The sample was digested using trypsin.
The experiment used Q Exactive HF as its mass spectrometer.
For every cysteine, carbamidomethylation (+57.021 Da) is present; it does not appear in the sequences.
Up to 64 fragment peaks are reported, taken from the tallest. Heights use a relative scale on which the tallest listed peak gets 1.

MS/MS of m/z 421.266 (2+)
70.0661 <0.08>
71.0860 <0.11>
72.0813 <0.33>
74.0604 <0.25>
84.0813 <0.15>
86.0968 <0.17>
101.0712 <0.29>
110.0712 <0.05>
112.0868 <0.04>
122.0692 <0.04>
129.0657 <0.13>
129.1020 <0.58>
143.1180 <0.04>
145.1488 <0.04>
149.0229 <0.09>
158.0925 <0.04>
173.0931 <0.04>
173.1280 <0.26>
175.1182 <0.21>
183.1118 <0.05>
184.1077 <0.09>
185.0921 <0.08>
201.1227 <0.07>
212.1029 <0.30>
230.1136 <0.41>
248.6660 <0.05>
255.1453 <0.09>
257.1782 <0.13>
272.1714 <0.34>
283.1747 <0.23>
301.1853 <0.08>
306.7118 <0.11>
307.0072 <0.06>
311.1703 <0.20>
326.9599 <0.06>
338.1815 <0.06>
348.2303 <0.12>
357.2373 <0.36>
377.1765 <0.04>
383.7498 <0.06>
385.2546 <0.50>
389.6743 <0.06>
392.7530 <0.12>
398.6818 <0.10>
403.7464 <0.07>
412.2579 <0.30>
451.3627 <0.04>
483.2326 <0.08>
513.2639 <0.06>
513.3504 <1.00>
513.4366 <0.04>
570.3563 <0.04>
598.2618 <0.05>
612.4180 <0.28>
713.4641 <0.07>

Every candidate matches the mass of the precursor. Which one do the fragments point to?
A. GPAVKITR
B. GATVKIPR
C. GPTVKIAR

GATVKIPR, option B. b and y ions with a match: 2 for A, 13 for B and 2 for C.

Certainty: 0.99
Fragment matches: 513.3504 y4, 385.2546 y3, 230.1136 b3, 357.2373 y6(2+), 272.1714 y2, 72.0813 Imm-V, 412.2579 p-H2O(2+), 212.1029 b3-H2O, 101.0712 a2, 612.4180 y5, 173.1280 TV-CO internal, 74.0604 Imm-T, 175.1182 y1, 311.1703 b4-H2O, 86.0968 Imm-L/I, 84.0813 Imm-K-NH3, 257.1782 y4(2+), 129.0657 b2, 348.2303 y6-H2O(2+), 392.7530 y7(2+), 306.7118 y5(2+), 255.1453 y2-NH3, 70.0661 Imm-P, 201.1227 TV internal, 713.4641 y6, 383.7498 y7-H2O(2+), 248.6660 y4-NH3(2+), 183.1118 TV-H2O internal, 158.0925 y1-NH3, 570.3563 b6, 112.0868 Imm-R-NH3, 173.0931 AT internal